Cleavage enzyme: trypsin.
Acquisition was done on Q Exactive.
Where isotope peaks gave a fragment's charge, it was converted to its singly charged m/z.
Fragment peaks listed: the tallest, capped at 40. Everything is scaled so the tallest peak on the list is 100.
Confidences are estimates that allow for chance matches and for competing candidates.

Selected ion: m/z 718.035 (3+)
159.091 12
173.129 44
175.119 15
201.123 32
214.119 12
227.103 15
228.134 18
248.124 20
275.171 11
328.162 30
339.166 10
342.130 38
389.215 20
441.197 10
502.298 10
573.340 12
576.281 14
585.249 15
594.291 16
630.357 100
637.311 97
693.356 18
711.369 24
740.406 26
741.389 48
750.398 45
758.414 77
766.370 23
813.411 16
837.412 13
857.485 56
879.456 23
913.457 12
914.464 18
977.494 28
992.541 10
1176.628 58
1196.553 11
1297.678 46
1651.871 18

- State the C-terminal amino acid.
  K = lysine.

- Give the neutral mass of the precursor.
  The calculation (m/z − 1.00728) × 3 returns 2151.083 Da.

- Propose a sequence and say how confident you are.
  TVYTFVGSPEDVVQGALNGAK
Chance of being right: 99%

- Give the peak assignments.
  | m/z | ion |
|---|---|
| 275.171 | y3+ |
| 389.215 | y4+ |
| 502.298 | y5+ |
| 573.340 | y6+ |
| 630.357 | y7+ |
| 758.414 | y8+ |
| 857.485 | y9+ |
| 1297.678 | y13+ |
| 201.123 | b2+ |
| 711.369 | b6+ |
| 1196.553 | b11+ |
| 741.389 | y8-NH3+ |
| 594.291 | b5-H2O+ |
| 693.356 | b6-H2O+ |
| 837.412 | b8-H2O+ |
| 173.129 | a2+ |
| 227.103 | int. PE |
| 228.134 | int. VQ |
| 342.130 | int. PED |
| 441.197 | int. PEDV |

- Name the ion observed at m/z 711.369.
  m/z 711.369 is identified as b6+, representing the first 6 residues (TVYTFV), charge 1+.

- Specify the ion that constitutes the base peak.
  m/z 630.357 is labelled y7+, which refers to the last 7 residues (GALNGAK), charge 1+.

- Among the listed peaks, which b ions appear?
  b2, b6 and b11.

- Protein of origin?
  Formimidoyltransferase-cyclodeaminase (NEMVEDRAFT_v1g162049, A7RRV9), residues 79 to 99.